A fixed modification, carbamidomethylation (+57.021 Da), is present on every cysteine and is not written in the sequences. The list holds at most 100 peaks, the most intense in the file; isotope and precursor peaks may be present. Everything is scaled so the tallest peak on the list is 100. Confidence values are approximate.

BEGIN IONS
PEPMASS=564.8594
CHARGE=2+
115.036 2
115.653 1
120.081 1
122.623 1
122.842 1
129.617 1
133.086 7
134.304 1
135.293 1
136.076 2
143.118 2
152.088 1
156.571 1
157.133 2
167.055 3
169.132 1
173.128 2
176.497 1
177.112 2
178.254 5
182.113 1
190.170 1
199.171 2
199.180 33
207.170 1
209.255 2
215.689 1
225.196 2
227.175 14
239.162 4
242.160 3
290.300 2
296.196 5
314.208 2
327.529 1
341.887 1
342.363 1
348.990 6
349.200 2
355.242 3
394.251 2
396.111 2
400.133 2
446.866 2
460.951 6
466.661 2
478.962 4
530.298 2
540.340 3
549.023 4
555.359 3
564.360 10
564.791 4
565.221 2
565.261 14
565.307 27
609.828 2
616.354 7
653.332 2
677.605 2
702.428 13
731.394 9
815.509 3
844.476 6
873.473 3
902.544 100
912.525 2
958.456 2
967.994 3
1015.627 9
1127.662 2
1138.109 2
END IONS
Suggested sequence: IISLFSLLSK(+8) (very high)
Elemental formula: C48[13C]6H93N9[15N]2O14
Monoisotopic mass: 1127.7045 Da
Precursor mass error: -0.3 ppm
Matched intensity: 50%
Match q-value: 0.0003
Assigned peaks: 120.081 (imm. F) | 199.180 (a2) | 227.175 (b2) | 242.160 (y2) | 296.196 (b3-H2O) | 314.208 (b3) | 355.242 (y3) | 555.359 (y5) | 702.428 (y6) | 815.509 (y7) | 902.544 (y8) | 1015.627 (y9)

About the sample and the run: Species sampled: Homo sapiens. Conditions of this sample: strain: Jurkat T cells with heavy-labelled Raji B cells; material: PD-1-OST affinity-purified complexes from cell lysate; extract: Strep-Tactin affinity purification. Protein cleavage by trypsin. Data were collected on Orbitrap Fusion Lumos. Processing: isotope clusters collapsed and converted to charge 1; other peaks left as measured.